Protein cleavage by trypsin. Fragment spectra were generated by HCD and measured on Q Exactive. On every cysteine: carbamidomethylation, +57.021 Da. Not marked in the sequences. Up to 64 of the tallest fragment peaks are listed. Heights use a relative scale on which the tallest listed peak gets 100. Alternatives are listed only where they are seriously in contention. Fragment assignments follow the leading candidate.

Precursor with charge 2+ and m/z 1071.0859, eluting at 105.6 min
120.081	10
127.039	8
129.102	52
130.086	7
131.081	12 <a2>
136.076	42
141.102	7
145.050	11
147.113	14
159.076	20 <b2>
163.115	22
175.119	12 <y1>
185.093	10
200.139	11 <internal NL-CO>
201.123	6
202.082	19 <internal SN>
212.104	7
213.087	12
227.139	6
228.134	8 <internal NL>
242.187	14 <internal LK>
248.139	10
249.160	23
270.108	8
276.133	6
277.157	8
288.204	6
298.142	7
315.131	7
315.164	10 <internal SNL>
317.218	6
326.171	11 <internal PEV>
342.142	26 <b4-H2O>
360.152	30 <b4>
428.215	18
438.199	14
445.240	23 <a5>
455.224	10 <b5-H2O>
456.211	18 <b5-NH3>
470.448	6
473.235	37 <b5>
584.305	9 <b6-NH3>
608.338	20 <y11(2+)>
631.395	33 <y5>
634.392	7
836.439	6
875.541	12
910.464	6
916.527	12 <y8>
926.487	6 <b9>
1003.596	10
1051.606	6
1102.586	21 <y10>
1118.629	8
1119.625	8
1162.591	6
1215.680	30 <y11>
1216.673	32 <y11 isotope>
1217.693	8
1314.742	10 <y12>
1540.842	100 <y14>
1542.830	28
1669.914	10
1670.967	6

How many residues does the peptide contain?
Peptide length = 20 residues.

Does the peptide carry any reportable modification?
No, none.

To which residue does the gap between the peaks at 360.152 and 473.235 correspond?
It works out to 113.083, which fits leucine or isoleucine (L/I) (residue mass 113.084).

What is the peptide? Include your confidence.
SASNLKPEVLGEGLDIMIVR - confident, 99%